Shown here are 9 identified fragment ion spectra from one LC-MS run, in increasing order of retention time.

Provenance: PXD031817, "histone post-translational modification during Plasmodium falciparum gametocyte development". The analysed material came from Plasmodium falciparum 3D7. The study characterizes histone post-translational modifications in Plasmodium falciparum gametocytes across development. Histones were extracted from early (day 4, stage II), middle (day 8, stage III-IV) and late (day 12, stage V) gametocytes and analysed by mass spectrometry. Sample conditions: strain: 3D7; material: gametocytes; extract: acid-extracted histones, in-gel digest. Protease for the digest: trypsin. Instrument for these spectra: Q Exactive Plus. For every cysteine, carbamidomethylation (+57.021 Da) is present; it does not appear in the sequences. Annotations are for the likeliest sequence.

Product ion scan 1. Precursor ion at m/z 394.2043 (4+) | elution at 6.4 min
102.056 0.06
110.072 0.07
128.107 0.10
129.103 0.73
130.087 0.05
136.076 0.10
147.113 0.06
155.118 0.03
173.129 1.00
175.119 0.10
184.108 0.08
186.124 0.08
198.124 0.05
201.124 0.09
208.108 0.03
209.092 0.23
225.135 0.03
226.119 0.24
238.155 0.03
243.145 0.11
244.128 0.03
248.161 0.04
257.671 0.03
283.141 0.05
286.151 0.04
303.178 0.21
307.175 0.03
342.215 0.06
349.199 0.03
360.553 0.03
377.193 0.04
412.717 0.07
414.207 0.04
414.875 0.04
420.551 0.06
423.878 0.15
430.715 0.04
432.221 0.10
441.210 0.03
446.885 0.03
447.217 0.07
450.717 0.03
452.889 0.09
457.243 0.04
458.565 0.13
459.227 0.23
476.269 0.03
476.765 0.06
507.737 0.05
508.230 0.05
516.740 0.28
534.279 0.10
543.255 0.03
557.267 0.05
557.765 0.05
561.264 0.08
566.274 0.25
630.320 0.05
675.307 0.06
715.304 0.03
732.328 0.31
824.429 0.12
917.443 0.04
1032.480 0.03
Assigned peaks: 102.056 (Imm-E); 173.129 (a2); 175.119 (y1); 186.124 (int GK); 201.124 (b2); 243.145 (int NK); 286.151 (y2-NH3); 303.178 (y2); 342.215 (int NKV); 414.207 (y3-H2O); 420.551 (y11+++); 430.715 (y7++); 432.221 (y3); 450.717 (y8-NH3++); 457.243 (int NKVD); 458.565 (y12+++); 459.227 (y8++); 507.737 (y9-H2O++); 508.230 (y9-NH3++); 516.740 (y9++); 543.255 (y4-H2O); 557.267 (y10-H2O++); 557.765 (y10-NH3++); 561.264 (y4); 566.274 (y10++); 630.320 (y11++); 675.307 (y5); 715.304 (y6-NH3); 732.328 (y6); 917.443 (y8); 1032.480 (y9)
Putative IDs:
#1 SINKVDGKGNEEQR 99%
Calculated mass: 1572.7856 Da | Precursor error: +1.6 ppm | Matched intensity: 56% | Measured neutral mass: 1572.788 Da

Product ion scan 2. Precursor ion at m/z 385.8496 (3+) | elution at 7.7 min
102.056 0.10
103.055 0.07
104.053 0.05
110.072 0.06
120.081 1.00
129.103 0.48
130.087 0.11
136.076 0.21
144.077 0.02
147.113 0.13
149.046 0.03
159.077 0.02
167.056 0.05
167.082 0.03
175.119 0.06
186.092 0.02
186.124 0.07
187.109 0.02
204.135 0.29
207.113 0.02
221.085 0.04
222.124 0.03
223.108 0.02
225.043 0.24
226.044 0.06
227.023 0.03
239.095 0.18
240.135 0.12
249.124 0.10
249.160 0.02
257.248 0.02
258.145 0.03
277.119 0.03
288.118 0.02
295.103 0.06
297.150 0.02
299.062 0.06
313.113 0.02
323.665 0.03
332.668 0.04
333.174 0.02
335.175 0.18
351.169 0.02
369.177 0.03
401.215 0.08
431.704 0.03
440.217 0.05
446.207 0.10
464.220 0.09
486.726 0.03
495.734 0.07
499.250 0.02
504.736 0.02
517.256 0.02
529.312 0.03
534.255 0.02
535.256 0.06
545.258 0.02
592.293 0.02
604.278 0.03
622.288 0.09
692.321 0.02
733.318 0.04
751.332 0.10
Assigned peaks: 102.056 (Imm-E); 104.053 (Imm-M); 120.081 (Imm-F); 129.103 (y1-H2O); 130.087 (y1-NH3); 147.113 (y1); 159.077 (int SA); 186.124 (y2-H2O); 187.109 (y2-NH3); 204.135 (y2); 240.135 (int EK-H2O); 249.124 (a2); 258.145 (int EK); 277.119 (b2); 288.118 (int ESA); 335.175 (y3); 431.704 (y8-NH3++); 440.217 (y8++); 446.207 (y4-H2O); 464.220 (y4); 495.734 (y9-H2O++); 504.736 (y9++); 534.255 (b4); 535.256 (y5); 604.278 (y6-H2O); 622.288 (y6); 692.321 (b6); 733.318 (y7-H2O); 751.332 (y7)
Putative IDs:
#1 FEKESAEMGK 99%
Calculated mass: 1154.5278 Da | Precursor error: -0.7 ppm | Matched intensity: 67% | Measured neutral mass: 1154.527 Da

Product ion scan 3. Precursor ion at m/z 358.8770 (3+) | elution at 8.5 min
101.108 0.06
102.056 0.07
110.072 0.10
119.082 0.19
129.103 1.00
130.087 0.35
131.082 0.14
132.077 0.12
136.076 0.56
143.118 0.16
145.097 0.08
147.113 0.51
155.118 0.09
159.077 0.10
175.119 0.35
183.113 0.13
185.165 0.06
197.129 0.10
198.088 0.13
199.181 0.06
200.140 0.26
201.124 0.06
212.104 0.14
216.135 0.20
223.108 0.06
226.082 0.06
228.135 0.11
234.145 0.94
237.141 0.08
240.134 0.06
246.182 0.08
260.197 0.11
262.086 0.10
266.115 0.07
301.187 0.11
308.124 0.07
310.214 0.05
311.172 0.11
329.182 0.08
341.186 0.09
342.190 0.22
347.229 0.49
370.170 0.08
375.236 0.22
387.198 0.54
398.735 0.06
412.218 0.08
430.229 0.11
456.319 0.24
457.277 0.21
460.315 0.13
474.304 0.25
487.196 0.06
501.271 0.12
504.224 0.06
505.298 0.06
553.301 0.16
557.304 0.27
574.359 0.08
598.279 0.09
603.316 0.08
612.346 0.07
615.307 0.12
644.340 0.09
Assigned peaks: 101.108 (Imm-K); 102.056 (Imm-E); 129.103 (y1-H2O); 130.087 (y1-NH3); 147.113 (y1); 183.113 (b2-NH3); 200.140 (b2); 216.135 (y2-H2O); 234.145 (y2); 301.187 (a3); 311.172 (b3-H2O); 329.182 (b3); 347.229 (y3); 412.218 (b4-H2O); 430.229 (b4); 460.315 (y4); 501.271 (b5); 574.359 (y5); 598.279 (b6-NH3); 615.307 (b6)
Putative IDs:
#1 AKETANIISK 99%
Calculated mass: 1073.6081 Da | Precursor error: +1.0 ppm | Matched intensity: 45% | Measured neutral mass: 1073.609 Da

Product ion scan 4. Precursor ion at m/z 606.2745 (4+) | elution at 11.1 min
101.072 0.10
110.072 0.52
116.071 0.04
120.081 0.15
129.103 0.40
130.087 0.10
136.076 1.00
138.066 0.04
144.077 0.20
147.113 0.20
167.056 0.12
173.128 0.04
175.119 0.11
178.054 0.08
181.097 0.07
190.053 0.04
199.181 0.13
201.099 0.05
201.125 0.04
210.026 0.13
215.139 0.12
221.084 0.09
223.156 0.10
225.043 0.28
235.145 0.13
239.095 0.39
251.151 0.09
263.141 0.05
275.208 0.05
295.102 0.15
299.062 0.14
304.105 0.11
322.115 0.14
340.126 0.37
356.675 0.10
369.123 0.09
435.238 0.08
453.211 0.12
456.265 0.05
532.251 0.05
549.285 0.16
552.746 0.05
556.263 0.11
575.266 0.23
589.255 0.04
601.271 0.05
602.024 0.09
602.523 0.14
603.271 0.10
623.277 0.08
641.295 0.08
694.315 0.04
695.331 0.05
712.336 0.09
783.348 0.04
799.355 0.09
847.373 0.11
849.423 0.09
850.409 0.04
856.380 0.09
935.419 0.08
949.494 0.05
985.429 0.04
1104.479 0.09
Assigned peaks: 101.072 (Imm-Q); 110.072 (Imm-H); 129.103 (y1-H2O); 130.087 (y1-NH3); 136.076 (Imm-Y); 147.113 (y1); 215.139 (int IT); 223.156 (int HI-CO); 251.151 (int HI); 275.208 (y2); 322.115 (b3-H2O); 340.126 (b3); 356.675 (y5++); 435.238 (y3); 453.211 (b4); 532.251 (y4-NH3); 549.285 (y4); 552.746 (y8++); 602.024 (p-NH3++++); 603.271 (b11++); 623.277 (b6-H2O); 641.295 (b6); 694.315 (b7-H2O); 695.331 (y5-NH3); 712.336 (b7); 783.348 (y12-NH3++); 847.373 (b15-NH3++); 985.429 (y16++); 1104.479 (y8)
Putative IDs:
#1 DSHITSAQNNHIYDNYNCKK 90%
Calculated mass: 2421.0768 Da | Precursor error: -3.2 ppm | Matched intensity: 55% | Measured neutral mass: 2421.069 Da

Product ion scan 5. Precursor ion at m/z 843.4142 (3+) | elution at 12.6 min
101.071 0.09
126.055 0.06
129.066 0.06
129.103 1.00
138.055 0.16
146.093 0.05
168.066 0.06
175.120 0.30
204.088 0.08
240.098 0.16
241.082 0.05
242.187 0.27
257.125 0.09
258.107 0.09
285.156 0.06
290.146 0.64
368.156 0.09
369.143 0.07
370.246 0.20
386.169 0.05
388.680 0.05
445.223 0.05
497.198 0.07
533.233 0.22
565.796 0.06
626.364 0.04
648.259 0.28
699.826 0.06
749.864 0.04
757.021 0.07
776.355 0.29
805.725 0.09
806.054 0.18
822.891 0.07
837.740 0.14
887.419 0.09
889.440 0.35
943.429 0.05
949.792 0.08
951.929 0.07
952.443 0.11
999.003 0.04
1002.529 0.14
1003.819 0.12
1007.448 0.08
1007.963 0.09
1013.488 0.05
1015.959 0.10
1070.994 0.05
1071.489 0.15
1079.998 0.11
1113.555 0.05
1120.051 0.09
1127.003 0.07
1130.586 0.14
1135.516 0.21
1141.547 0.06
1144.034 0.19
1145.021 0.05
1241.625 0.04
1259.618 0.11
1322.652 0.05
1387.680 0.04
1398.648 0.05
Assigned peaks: 101.071 (Imm-Q); 175.120 (y1); 240.098 (int QE-H2O); 242.187 (b2); 257.125 (int QQ); 258.107 (int QE); 290.146 (y2); 368.156 (int QQE-H2O); 370.246 (b3); 386.169 (int QQE); 388.680 (y6++); 445.223 (y7++); 533.233 (y4); 565.796 (y9++); 626.364 (b5); 648.259 (y5); 699.826 (b11++); 749.864 (y12-NH3++); 776.355 (y6); 805.725 (y19+++); 806.054 (y19+++ isotope); 822.891 (y13++); 837.740 (p-NH3+++); 887.419 (y14++); 889.440 (y7); 943.429 (y15-NH3++); 951.929 (y15++); 1002.529 (y8); 1007.448 (y16-NH3++); 1013.488 (b8); 1015.959 (y16++); 1070.994 (y17-H2O++); 1071.489 (y17-NH3++); 1079.998 (y17++); 1113.555 (y9-NH3); 1120.051 (b18++); 1130.586 (y9); 1135.516 (y18-NH3++); 1141.547 (b9); 1144.034 (y18++); 1241.625 (y10-H2O); 1259.618 (y10); 1387.680 (y11); 1398.648 (b11)
Putative IDs:
#1 IKQQQEEEQQEQILKDQDDR 99%
Calculated mass: 2527.2150 Da | Precursor error: +2.3 ppm | Matched intensity: 71% | Measured neutral mass: 2527.221 Da

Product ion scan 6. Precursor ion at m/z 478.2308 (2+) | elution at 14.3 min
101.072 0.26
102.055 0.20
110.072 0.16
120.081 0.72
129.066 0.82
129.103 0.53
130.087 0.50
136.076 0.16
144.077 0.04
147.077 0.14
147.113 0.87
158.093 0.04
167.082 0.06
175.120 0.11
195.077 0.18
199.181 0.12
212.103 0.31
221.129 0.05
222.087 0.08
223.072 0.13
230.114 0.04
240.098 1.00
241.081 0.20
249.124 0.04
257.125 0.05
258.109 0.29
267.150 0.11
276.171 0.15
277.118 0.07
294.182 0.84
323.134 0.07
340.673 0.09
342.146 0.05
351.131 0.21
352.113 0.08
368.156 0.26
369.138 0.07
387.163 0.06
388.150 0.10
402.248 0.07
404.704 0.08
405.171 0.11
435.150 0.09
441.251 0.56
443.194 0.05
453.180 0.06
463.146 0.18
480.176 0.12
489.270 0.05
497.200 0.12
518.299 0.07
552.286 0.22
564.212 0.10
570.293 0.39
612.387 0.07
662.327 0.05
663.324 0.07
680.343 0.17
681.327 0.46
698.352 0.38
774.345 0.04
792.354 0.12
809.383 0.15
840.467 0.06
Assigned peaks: 101.072 (Imm-Q); 102.055 (a1); 120.081 (Imm-F); 129.103 (y1-H2O); 130.087 (y1-NH3); 147.113 (y1); 230.114 (a2); 240.098 (b2-H2O); 241.081 (b2-NH3); 249.124 (int EF-CO); 257.125 (int QQ); 258.109 (b2); 276.171 (y2-H2O); 277.118 (int EF); 294.182 (y2); 340.673 (y5-H2O++); 368.156 (b3-H2O); 369.138 (b3-NH3); 404.704 (y6-H2O++); 441.251 (y3); 497.200 (b4-H2O); 552.286 (y4-H2O); 570.293 (y4); 680.343 (y5-H2O); 681.327 (y5-NH3); 698.352 (y5); 809.383 (y6-NH3)
Putative IDs:
#1 EQQEFFK 99%
Calculated mass: 954.4447 Da | Precursor error: +2.5 ppm | Matched intensity: 66% | Measured neutral mass: 954.447 Da

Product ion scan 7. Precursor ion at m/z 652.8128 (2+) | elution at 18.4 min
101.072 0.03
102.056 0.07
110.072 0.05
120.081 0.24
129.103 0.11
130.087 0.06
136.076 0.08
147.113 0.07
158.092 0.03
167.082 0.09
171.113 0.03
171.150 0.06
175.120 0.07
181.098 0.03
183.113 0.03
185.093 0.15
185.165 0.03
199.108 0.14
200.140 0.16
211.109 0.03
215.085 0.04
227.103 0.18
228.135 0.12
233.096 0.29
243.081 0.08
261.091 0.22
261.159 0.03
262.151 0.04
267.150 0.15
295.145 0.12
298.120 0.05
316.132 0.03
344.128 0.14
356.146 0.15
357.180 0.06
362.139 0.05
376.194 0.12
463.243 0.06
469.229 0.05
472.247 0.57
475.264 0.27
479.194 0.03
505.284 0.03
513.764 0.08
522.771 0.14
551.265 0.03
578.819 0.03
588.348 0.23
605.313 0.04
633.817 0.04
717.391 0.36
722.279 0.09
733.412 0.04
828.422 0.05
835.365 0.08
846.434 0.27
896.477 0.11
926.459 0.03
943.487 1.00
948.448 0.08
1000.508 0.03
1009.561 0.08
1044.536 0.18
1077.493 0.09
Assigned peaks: 102.056 (Imm-E); 129.103 (y1-H2O); 130.087 (y1-NH3); 147.113 (y1); 200.140 (a2); 211.109 (b2-NH3); 228.135 (b2); 357.180 (b3); 479.194 (y4); 722.279 (y6); 835.365 (y7); 948.448 (y8); 1077.493 (y9)
Putative IDs:
#1 NLELLNEGCDK 90%
Calculated mass: 1303.6078 Da | Precursor error: +2.5 ppm | Matched intensity: 14% | Measured neutral mass: 1303.611 Da
Likely co-fragmented peptide: EMTPEEIVNSR, 2+, precursor 652.81. Ions: 175.120 (y1); 261.091 (b2); 262.151 (y2); 362.139 (b3); 376.194 (y3); 475.264 (y4); 588.348 (y5); 717.391 (y6); 846.434 (y7); 943.487 (y8); 1044.536 (y9)

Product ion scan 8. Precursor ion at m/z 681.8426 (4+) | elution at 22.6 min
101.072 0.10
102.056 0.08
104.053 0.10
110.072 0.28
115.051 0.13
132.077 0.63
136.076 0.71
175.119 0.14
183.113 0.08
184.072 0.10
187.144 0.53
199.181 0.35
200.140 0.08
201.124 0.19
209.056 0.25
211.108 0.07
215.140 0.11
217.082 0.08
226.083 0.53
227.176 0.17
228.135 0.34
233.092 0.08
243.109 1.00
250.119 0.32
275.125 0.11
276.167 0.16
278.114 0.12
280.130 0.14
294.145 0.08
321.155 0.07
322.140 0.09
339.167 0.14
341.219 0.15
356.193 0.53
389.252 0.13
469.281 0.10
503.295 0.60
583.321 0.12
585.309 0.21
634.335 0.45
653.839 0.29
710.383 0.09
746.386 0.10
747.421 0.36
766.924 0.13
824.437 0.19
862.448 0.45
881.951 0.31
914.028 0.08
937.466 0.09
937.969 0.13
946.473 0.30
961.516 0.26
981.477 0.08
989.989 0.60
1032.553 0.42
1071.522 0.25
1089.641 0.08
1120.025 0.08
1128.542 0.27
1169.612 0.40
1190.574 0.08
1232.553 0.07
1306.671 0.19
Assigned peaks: 101.072 (Imm-Q); 102.056 (Imm-E); 104.053 (Imm-M); 110.072 (Imm-H); 136.076 (Imm-Y); 175.119 (y1); 187.144 (int IT-CO); 199.181 (int LL-CO); 200.140 (int LN-CO); 215.140 (int IT); 217.082 (int SE); 226.083 (b2-NH3); 227.176 (int LL); 228.135 (int LN); 243.109 (b2); 250.119 (int NY-CO); 275.125 (int HH); 276.167 (y2); 278.114 (int NY); 339.167 (b3-NH3); 341.219 (int LLN); 356.193 (b3); 389.252 (y3); 469.281 (b4); 503.295 (y4); 583.321 (b5); 585.309 (y10++); 634.335 (y5); 653.839 (y11++); 710.383 (y12++); 746.386 (b6); 747.421 (y6); 766.924 (y13++); 824.437 (y14++); 862.448 (y7); 881.951 (y15++); 937.466 (y16-H2O++); 937.969 (y16-H2O++ isotope); 946.473 (y16++); 961.516 (y8); 981.477 (y17-NH3++); 989.989 (y17++); 1032.553 (y9); 1071.522 (y18++); 1120.025 (y19-NH3++); 1128.542 (y19++); 1169.612 (y10); 1306.671 (y11)
Putative IDs:
#1 NQLLNYSEDDLIHHAVDIMNITR 99%
Calculated mass: 2723.3337 Da | Precursor error: +2.8 ppm | Matched intensity: 85% | Measured neutral mass: 2723.341 Da

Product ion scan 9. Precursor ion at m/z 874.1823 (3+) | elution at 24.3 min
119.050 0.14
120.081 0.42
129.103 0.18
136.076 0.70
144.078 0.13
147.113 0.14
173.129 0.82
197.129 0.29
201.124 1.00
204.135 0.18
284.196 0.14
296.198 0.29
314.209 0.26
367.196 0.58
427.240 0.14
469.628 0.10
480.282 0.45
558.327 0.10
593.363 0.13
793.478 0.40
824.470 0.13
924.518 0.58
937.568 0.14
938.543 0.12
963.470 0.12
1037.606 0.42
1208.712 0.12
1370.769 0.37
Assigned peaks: 129.103 (y1-H2O); 136.076 (Imm-Y); 147.113 (y1); 173.129 (a2); 197.129 (int PV); 201.124 (b2); 204.135 (y2); 284.196 (int LGI); 296.198 (b3-H2O); 314.209 (b3); 367.196 (y3); 427.240 (int PVVM); 480.282 (y4); 593.363 (y5); 793.478 (y7); 924.518 (y8); 1037.606 (y9); 1370.769 (y12)
Putative IDs:
#1 SILPVVMAGVLGIYGIIMSILIYGK 90%
Calculated mass: 2619.5148 Da | Precursor error: +3.9 ppm | Matched intensity: 82% | Measured neutral mass: 2619.525 Da